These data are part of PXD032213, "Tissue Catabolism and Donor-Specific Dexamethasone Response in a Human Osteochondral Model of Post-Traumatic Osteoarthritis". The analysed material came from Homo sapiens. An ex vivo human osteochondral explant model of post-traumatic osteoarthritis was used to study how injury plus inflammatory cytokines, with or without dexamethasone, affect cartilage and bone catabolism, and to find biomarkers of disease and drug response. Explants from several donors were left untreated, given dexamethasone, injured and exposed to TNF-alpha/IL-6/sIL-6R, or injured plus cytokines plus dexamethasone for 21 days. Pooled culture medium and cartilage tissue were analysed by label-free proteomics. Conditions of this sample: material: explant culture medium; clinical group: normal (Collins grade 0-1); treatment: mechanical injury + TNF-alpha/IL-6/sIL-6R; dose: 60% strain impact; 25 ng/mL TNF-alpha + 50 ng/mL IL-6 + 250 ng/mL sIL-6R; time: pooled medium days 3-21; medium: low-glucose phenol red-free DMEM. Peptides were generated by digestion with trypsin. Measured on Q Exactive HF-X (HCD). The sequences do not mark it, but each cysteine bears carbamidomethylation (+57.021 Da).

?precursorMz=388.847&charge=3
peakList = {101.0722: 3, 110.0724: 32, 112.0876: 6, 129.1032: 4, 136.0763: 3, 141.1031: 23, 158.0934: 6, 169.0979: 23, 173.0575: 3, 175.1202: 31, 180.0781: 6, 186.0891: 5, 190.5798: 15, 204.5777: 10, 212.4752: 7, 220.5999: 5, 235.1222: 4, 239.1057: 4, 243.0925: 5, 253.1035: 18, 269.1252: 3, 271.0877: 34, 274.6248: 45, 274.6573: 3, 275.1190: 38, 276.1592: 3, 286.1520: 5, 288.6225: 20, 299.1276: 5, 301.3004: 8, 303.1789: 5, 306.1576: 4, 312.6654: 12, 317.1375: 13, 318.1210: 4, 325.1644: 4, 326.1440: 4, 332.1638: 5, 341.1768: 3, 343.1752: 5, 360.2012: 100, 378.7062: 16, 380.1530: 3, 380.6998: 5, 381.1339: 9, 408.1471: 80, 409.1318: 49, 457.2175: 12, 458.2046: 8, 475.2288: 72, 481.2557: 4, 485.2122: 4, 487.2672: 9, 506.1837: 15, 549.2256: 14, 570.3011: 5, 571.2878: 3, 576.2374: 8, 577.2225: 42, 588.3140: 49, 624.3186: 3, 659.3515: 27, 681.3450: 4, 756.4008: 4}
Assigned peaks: imm Q 101.07 | imm H 110.07 | imm R-NH3 112.09 | int PA-CO 141.10 | y1-NH3 158.09 | int PA 169.10 | int DG 173.06 | y1 175.12 | int GQ 186.09 | int HP 235.12 | y2-NH3 286.15 | y2 303.18 | int HPA 306.16 | y3-NH3 343.18 | y3 360.20 | y7++ 378.71 | a3 381.13 | b3 409.13 | y4-H2O 457.22 | y4-NH3 458.20 | y4 475.23 | b4 506.18 | a5 549.23 | y5-H2O 570.30 | y5-NH3 571.29 | b5 577.22 | y5 588.31 | y6 659.35 | y7 756.40
Proposed sequence: (pyro)-QCHPALDGQR (confidence 99%)
Modified residues: cyclisation to pyroglutamate on the N-terminus
Formula: C47H73N17O16S
Calculated mass: 1163.5142 Da
Intensity explained: 59%
Bond coverage: 7 of 9
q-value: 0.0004
Source protein: Insulin-like growth factor-binding protein 4 (IGFBP4, P22692)
Protein positions: 214-223
Protein's organism: Homo sapiens
Precursor neutral mass: 1163.519 Da
Residues whose order the peaks leave open: Q1-H3